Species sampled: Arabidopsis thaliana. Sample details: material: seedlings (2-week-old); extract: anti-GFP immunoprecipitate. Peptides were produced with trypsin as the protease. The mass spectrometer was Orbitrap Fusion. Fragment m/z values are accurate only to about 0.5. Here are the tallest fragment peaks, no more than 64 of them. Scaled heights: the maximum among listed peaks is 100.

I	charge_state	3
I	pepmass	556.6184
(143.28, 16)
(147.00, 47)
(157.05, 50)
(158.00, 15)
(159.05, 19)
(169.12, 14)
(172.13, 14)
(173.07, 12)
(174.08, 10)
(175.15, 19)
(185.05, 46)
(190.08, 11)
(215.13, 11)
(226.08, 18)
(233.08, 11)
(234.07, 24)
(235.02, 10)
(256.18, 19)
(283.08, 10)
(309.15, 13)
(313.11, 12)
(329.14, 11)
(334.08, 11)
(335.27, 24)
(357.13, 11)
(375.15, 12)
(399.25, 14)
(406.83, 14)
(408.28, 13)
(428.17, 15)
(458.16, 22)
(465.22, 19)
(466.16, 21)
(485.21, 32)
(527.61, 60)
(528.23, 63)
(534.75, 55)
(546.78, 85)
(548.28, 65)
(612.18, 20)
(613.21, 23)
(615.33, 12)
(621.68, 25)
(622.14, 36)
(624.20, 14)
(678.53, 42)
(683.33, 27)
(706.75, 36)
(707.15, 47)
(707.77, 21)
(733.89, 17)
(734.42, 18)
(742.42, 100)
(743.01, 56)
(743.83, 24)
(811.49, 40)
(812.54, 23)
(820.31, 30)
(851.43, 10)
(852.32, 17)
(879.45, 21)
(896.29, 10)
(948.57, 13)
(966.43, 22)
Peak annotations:
147.00: y1 +K
612.18: y5
683.33: y6 +A
820.31: y7 +H
948.57: y8 +Q
548.28: y9^2 +F
622.14: y10^2 +F
678.53: y11^2 +L
707.15: y12^2 +G
742.42: y13^2 +A
527.61: y14^3 +P
185.05: b2 +SP
256.18: b3 +A
313.11: b4 +G
157.05: a2
Call: SPAGLFFQHAGHRDK - 99%
Modifications: none
Chemical formula: C75H110N24O20
Precursor error: +0.3 ppm
Organism: Arabidopsis thaliana
Order not shown by the fragments: G11-D14